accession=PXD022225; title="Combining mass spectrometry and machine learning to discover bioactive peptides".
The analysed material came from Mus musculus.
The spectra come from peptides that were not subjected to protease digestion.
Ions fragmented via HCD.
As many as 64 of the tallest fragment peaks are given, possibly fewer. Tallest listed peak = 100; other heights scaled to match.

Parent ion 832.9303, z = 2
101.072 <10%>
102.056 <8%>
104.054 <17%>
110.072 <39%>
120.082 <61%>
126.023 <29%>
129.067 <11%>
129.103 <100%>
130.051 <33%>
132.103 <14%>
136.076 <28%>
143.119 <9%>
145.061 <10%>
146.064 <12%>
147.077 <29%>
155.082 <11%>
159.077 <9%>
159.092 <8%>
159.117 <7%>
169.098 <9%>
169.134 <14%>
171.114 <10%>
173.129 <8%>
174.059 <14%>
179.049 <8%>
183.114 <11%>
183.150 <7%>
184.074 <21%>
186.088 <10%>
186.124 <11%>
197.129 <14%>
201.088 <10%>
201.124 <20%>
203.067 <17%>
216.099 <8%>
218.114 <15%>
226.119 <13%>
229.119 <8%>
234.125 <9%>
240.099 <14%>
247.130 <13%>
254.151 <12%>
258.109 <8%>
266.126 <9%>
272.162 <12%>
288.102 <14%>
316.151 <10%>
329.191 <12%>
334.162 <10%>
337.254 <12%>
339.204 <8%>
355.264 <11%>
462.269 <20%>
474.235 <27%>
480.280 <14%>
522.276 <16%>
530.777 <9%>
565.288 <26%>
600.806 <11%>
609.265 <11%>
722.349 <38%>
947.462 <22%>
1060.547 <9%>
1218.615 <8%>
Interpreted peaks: 132.103: y1 +L; 247.130: y2 +D; 334.162: y3 +S; 129.067: b2 +AG; 266.126: b3 +H; 609.265: b6 +LDD; 722.349: b7 +L; 947.462: b10 +PGA; 474.235: b10++; 1060.547: b11 +L; 530.777: b11++; 1218.615: b13 +SA; 229.119: y2-H2O; 316.151: y3-H2O; 565.288: b12-H2O++; 600.806: b13-H2O++; 101.072: a2; 226.119: internal PGA; 254.151: internal ALS-H2O; 272.162: internal ALS; 339.204: internal LPGA; 110.072: H immonium
Best hit: AGHLDDLPGALSALSDL (99%)
PTMs: none; Chemical formula: C72H117N19O26; Explained intensity: 32%; Precursor neutral mass: 1663.846 Da